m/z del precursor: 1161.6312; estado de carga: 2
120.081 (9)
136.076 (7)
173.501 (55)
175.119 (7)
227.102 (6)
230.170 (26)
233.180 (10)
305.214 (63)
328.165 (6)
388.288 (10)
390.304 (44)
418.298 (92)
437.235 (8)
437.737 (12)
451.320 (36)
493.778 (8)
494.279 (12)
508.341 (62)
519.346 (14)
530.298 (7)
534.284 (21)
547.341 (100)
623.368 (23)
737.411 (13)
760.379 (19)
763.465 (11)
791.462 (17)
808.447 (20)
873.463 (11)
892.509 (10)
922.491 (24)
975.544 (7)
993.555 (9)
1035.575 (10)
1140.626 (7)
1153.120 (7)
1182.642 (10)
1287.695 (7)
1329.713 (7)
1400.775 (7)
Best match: [+304.2071]-IEPFTTFFLNANDGK[+304.2071] 99%
Mods: a TMTpro tag on the N-terminus and a TMTpro tag on K15
Calculated monoisotopic mass: 2321.2553 Da
Error: -3.2 ppm
Explained intensity: 74%
Organism: Rattus norvegicus
Peak annotations: 120.081 (Imm-F), 227.102 (int EP), 305.214 (whole tag), 390.304 (a1), 418.298 (b1), 451.320 (y1), 508.341 (y2), 519.346 (a2), 547.341 (b2), 623.368 (y3), 737.411 (y4), 763.465 (a4), 791.462 (b4), 808.447 (y5), 892.509 (b5), 922.491 (y6), 975.544 (b6-H2O), 993.555 (b6), 1035.575 (y7), 1140.626 (b7), 1153.120 (p-NH3++), 1182.642 (y8), 1287.695 (b8), 1329.713 (y9), 1400.775 (b9)

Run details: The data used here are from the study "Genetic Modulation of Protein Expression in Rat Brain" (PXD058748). The sample originates from Rattus norvegicus. The sample: material: whole brain. Cleavage enzyme: trypsin. Fragmentation by HCD; spectra measured on Orbitrap Fusion.